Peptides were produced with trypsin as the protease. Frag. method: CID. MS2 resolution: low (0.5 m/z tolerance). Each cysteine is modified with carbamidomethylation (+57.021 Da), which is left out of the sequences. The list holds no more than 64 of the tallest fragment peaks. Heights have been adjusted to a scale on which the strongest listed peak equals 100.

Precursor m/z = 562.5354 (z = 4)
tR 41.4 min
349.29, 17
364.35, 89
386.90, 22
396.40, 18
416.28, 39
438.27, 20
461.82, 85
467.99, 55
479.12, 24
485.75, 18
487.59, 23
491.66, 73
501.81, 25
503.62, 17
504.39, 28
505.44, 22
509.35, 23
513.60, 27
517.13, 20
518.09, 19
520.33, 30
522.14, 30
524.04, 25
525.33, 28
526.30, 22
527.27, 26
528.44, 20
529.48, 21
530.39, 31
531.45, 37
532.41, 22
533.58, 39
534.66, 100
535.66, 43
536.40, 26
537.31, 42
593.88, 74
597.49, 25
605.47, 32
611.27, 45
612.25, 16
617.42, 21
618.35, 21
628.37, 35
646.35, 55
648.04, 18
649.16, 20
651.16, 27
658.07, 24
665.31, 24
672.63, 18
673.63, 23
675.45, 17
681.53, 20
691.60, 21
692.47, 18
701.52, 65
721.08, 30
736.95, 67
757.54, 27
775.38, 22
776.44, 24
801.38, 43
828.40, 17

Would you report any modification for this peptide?
Yes. Modification list: cyclisation to pyroglutamate on the N-terminus.

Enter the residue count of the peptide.
Its length is 19 residues.

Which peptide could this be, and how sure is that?
[-17.0265]-QRNPSDRHVISQAETELQR (confidence 0.99)

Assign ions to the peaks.
y3 416.28 | y5 646.35 | y6 775.38 | y9(2+) 531.45 | b4 479.12 | b9(2+) 537.31 | b10(2+) 593.88 | b12(2+) 701.52 | b13(2+) 736.95 | b14(2+) 801.38

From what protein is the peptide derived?
CBY1-interacting BAR domain-containing protein 1 (Cibar1, Q8BP22, Mus musculus), residues 135 to 153; it is shared, with other genes numbering 1.

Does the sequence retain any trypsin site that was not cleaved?
Uncut after R2 and R7; total 2.